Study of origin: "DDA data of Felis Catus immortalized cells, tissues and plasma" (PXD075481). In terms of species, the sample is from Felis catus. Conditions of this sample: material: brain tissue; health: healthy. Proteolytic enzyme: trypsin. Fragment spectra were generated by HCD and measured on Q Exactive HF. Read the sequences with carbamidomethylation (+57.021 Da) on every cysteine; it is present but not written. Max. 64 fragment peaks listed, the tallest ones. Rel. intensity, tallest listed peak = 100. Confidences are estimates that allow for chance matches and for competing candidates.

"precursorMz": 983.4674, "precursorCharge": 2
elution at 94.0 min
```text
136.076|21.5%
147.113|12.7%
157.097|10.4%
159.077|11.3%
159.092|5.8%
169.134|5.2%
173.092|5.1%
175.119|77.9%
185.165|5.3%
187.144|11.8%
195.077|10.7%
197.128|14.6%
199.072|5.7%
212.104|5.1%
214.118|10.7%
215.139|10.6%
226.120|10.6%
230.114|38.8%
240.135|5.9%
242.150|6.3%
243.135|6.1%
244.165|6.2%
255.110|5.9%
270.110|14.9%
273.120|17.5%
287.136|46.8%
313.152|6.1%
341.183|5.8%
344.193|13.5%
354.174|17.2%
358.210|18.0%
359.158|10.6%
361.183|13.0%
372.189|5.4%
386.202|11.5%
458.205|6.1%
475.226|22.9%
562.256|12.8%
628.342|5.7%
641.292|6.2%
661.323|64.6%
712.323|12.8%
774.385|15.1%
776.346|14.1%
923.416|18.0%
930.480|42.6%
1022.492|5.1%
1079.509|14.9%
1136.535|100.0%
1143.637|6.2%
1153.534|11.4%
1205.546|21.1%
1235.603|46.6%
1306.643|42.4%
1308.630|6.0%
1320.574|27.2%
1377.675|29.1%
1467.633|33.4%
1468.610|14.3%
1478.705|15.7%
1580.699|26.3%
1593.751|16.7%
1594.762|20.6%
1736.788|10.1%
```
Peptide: TQGVLFDCDGVLWNGER (prob. 99%)
Modified residues: only the fixed ones
Formula: C85H128N24O28S
Calculated monoisotopic mass: 1964.9051 Da
Error: +7.7 ppm
Explained intensity: 38%
Backbone bonds with an ion: 11 of 16
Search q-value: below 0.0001
Source protein: Pyridoxal phosphatase (PDXP, A0ABI8A1X9)
Position in protein: 19-35
Organism: Felis catus
Marked peaks: y1 at 175.119, b3 at 287.136, y8 at 930.480, b2 at 230.114, y12 at 1467.633, y11 at 1320.574, y13 at 1580.699, y4 at 475.226, y10 at 1205.546, a4 at 358.210, y6 at 774.385, b3-NH3 at 270.110, y3 at 361.183, b4 at 386.202, y15 at 1736.788, y4-NH3 at 458.205, imm(W) at 159.092, b6-H2O at 628.342, b2-H2O at 212.104
Probable co-eluting peptide: GTGGVDTAAVGGVFDVSNADR, charge 2, m/z 982.97; its peaks: b2 at 159.077, b4 at 273.120, b5 at 372.189, y5 at 562.256, y6 at 661.323, y9 at 1022.492, y10 at 1079.509, y11 at 1136.535, y12 at 1235.603, y13 at 1306.643, y14 at 1377.675, y16 at 1593.751